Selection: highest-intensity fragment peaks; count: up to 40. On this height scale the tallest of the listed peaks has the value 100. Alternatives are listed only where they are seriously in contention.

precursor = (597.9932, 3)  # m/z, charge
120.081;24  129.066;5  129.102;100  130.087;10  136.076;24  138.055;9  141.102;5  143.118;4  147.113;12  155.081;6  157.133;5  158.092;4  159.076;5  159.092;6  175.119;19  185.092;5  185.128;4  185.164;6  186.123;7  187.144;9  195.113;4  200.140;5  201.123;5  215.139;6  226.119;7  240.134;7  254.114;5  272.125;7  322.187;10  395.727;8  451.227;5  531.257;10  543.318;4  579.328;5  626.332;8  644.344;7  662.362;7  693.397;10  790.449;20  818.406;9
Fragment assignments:
- y(1), 147.113
- y(6), 693.397
- y(7), 790.449
- y(7)^2+, 395.727
- b(7), 818.406
- y(1)-18, 129.102
- y(1)-17, 130.087
Likeliest peptide: M[Oxidation]QKEITALAPSSMKIK
Assignment confidence: very likely, 90%
Mods: oxidation on M1; Calculated monoisotopic mass: 1790.9634 Da; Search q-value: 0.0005; Neutral mass: 1790.958 Da; Stretches of unproven order: M1-A7, L8-A9, S11-I15

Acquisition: The peptides result from digestion with trypsin. MS2 spectra: HCD, acquired on Q Exactive.